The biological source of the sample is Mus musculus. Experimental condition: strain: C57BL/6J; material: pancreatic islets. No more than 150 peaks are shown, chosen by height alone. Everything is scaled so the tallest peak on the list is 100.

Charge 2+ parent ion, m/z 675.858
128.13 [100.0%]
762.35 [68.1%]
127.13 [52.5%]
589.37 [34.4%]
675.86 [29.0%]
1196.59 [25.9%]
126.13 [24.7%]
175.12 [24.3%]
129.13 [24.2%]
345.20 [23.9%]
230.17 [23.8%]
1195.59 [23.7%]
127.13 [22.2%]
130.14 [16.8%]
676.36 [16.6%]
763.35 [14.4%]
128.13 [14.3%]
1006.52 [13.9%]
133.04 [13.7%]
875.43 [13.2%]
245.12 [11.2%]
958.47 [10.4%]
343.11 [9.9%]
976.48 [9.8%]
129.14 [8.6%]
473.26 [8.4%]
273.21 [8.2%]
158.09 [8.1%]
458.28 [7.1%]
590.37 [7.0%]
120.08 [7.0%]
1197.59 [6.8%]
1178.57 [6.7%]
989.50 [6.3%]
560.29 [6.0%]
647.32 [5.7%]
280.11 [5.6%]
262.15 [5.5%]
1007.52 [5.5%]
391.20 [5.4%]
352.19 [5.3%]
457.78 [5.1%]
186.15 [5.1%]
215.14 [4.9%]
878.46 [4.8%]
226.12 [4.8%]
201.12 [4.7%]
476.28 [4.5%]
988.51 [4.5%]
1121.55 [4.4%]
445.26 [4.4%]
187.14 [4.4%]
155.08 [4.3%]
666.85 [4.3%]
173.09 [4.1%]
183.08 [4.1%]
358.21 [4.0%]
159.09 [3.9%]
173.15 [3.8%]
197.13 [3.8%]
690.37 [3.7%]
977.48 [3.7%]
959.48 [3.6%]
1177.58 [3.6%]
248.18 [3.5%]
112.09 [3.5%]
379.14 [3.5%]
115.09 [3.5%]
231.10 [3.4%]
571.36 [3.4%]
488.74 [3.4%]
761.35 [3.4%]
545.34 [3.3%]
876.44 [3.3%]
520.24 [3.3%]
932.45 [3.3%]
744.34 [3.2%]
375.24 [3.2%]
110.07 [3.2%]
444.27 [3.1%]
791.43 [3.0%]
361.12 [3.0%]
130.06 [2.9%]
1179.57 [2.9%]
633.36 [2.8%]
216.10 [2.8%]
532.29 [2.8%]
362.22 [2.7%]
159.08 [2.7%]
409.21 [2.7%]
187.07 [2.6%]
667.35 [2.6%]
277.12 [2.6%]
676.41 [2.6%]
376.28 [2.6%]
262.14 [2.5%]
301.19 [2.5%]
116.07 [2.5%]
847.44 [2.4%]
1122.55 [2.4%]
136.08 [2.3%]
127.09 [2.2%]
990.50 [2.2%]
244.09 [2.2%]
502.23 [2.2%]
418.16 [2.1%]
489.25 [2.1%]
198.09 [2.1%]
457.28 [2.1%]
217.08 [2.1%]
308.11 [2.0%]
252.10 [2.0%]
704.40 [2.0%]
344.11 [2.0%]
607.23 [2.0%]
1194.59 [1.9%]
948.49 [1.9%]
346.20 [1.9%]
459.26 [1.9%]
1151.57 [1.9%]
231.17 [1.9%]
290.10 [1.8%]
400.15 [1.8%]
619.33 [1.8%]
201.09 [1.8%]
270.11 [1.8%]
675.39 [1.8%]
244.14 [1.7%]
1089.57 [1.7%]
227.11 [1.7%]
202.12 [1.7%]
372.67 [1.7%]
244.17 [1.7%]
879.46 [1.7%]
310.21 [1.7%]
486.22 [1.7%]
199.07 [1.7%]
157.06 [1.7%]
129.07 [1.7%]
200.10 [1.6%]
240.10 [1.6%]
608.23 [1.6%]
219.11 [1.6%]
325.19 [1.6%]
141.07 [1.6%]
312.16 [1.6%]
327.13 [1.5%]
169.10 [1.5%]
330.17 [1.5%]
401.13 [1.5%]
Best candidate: (+229.16)-DQSSN(+0.98)ITLSR
P(correct): 99%
PTMs: a TMT 6/10/11-plex tag on the N-terminus and deamidation on N5 | Chemical formula: C52[13C]4H96N15[15N]O22 | Monoisotopic mass: 1349.6990 Da | Explained intensity: 70% | Bond coverage: 9 of 9 | Species: Mus musculus | Stretches of unproven order: none
Interpreted peaks:
- 112.09: imm R-NH3
- 126.13: reporter ion
- 127.13: reporter ion
- 127.13: reporter ion
- 128.13: reporter ion
- 128.13: reporter ion
- 129.13: reporter ion
- 129.14: reporter ion
- 130.14: reporter ion
- 158.09: y1-NH3
- 175.12: y1
- 187.14: internal IT-CO
- 197.13: internal IT-H2O
- 198.09: internal QS-H2O
- 201.12: internal LS
- 215.14: internal IT
- 216.10: internal QS
- 230.17: cleaved tag
- 231.17: cleaved tag iso1
- 244.14: y2-H2O
- 245.12: y2-NH3
- 262.15: y2
- 290.10: internal SSN(+0.98)
- 312.16: internal N(+0.98)IT-H2O
- 330.17: internal N(+0.98)IT
- 345.20: b1
- 346.20: b1 iso1
- 358.21: y3-NH3
- 375.24: y3
- 418.16: internal QSSN(+0.98)
- 445.26: a2
- 459.26: y4-NH3
- 473.26: b2
- 476.28: y4
- 532.29: a3
- 560.29: b3
- 571.36: y5-H2O
- 589.37: y5
- 590.37: y5 iso1
- 619.33: a4
- 647.32: b4
- 666.85: p-H2O++
- 667.35: p-H2O++ iso1
- 675.86: p++
- 676.36: p++ iso1
- 704.40: y6
- 744.34: b5-H2O
- 762.35: b5
- 763.35: b5 iso1
- 791.43: y7
- 847.44: a6
- 875.43: b6
- 876.44: b6 iso1
- 878.46: y8
- 879.46: y8 iso1
- 948.49: a7
- 958.47: b7-H2O
- 959.48: b7-H2O iso1
- 976.48: b7
- 977.48: b7 iso1
- 988.51: y9-H2O
- 989.50: y9-NH3
- 990.50: y9-NH3 iso1
- 1006.52: y9
- 1007.52: y9 iso1
- 1089.57: b8